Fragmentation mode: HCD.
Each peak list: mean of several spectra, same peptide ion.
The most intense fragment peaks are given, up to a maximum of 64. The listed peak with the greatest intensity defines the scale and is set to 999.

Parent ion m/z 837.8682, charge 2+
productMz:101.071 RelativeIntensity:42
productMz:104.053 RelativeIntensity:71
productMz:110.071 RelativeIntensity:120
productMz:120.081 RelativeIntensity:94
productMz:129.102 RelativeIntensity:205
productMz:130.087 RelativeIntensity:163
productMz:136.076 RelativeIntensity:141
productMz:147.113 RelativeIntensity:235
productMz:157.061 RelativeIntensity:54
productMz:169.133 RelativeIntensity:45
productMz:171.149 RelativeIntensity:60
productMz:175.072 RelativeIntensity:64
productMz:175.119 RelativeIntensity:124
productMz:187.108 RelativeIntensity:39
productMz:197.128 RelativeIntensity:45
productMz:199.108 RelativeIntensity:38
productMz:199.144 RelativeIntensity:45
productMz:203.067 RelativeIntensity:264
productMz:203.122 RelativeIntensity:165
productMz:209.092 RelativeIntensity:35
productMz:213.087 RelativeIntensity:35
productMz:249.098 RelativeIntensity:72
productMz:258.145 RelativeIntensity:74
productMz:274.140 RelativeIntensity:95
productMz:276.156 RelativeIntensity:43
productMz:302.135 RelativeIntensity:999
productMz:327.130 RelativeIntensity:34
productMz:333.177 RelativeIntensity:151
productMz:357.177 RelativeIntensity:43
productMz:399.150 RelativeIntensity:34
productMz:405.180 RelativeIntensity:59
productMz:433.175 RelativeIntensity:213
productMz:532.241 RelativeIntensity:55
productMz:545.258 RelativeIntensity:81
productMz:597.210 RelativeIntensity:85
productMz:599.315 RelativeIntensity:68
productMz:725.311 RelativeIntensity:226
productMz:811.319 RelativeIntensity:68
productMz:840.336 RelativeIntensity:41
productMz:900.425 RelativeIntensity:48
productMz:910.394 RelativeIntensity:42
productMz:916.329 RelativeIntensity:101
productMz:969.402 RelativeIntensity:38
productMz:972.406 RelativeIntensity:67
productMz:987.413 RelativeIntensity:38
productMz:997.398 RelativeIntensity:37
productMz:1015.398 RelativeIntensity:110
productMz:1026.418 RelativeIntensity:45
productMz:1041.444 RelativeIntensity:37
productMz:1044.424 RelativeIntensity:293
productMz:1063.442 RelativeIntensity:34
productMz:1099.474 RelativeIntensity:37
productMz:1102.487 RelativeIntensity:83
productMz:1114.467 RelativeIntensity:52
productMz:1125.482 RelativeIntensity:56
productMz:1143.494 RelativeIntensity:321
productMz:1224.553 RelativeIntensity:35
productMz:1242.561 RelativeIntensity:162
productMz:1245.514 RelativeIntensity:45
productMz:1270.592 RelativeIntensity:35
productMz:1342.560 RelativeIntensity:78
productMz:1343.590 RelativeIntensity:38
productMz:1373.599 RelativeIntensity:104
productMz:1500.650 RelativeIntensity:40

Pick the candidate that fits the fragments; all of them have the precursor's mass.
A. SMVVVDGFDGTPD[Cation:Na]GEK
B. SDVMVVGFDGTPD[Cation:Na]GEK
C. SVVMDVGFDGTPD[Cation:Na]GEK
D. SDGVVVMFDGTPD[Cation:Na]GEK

B

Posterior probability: 0.99
Peak annotations:
104.053,imm M
120.081,imm F
129.102,y1-H2O
130.087,y1-NH3
147.113,y1
171.149,internal VV-CO
175.072,a2
199.108,internal TP
199.144,internal VV
203.067,b2
258.145,y2-H2O
274.140,a3
276.156,y2
302.135,b3
333.177,y3
405.180,a4
433.175,b4
532.241,b5
725.311,y7
840.336,y8
969.402,y9-H2O
1026.418,y10-H2O
1044.424,y10
1125.482,y11-H2O
1143.494,y11
1224.553,y12-H2O
1242.561,y12
1342.560,b13
1373.599,y13